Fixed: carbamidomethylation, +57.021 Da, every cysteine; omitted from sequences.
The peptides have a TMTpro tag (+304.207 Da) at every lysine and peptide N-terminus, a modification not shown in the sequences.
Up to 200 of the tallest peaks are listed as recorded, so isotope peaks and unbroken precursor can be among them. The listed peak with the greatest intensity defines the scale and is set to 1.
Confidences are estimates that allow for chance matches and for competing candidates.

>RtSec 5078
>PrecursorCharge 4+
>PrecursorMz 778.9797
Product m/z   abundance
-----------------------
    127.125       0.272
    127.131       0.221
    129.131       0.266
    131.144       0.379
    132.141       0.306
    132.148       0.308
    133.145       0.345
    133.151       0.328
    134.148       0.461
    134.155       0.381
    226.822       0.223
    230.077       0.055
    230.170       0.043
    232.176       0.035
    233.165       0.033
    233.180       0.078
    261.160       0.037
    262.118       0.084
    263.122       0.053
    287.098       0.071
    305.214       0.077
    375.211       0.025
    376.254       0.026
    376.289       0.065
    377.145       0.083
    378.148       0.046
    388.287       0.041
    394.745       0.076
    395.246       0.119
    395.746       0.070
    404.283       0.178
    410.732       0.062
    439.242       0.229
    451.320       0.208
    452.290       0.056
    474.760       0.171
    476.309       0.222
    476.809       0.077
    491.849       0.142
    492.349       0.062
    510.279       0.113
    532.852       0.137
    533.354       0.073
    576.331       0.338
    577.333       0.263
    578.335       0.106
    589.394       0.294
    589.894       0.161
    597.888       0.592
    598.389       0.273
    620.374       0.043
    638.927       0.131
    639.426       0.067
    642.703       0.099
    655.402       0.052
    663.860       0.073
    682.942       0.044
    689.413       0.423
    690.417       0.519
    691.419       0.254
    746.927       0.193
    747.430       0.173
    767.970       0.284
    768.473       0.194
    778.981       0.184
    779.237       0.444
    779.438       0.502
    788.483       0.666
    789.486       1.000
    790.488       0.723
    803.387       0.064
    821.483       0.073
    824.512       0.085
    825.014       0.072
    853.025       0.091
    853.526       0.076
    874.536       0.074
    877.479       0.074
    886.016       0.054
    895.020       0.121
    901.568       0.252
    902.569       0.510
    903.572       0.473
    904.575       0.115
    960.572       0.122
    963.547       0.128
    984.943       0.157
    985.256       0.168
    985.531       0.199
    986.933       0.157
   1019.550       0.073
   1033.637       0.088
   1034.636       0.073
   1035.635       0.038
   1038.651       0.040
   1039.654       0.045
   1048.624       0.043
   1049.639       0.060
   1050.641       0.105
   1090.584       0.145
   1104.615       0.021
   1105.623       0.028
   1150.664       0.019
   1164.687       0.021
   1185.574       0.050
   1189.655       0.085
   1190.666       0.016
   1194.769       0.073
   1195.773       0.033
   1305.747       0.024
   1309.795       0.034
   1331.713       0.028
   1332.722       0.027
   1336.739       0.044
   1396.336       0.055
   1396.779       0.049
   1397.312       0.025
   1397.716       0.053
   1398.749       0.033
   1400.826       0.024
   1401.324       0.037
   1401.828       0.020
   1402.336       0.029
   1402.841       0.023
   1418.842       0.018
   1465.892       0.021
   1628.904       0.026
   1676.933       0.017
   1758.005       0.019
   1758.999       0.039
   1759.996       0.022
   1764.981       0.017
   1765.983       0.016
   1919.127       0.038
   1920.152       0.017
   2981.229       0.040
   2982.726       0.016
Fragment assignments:
  451.320 y1
  491.849 y3(2+)
  1194.769 y5
  597.888 y5(2+)
  1309.795 y6
  655.402 y6(2+)
  1465.892 y8
  404.283 b1
  476.309 b3(2+)
  532.852 b4(2+)
  589.394 b5(2+)
  638.927 b6(2+)
  767.970 b8(2+)
  824.512 b9(2+)
  853.025 b10(2+)
  1919.127 b12
  376.289 a1
  778.981 precursor(4+)
  305.214 cleaved tag
  127.125 reporter
  127.131 reporter
  129.131 reporter
  131.144 reporter
  132.141 reporter
  132.148 reporter
  133.145 reporter
  133.151 reporter
  134.148 reporter
  134.155 reporter
  476.809 b3(2+)+i
  492.349 y3(2+)+i
  533.354 b4(2+)+i
  589.894 b5(2+)+i
  598.389 y5(2+)+i
  639.426 b6(2+)+i
  768.473 b8(2+)+i
  779.237 precursor(4+)+i
  825.014 b9(2+)+i
  853.526 b10(2+)+i
  1195.773 y5+i
Likeliest peptide: VKDIIVEQ[Deamidated]LGVDPDKVK
How sure: 95%
Chemical formula: C117[13C]28H246N24[15N]8O40
Calculated monoisotopic mass: 3111.8901 Da
Precursor mass error: -0.1 ppm
Explained intensity: 40%
Cleavages seen: 12 of 16
Source protein: Acyl carrier protein (acpP, Q6MLJ8)
Location: 7-23
Species: Bdellovibrio bacteriovorus
Order not shown by the fragments: K2-D3, E7-Q8, P13-D14, K15-V16

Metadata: The peptides come from proteins digested with trypsin. Instrument: Orbitrap Fusion Lumos.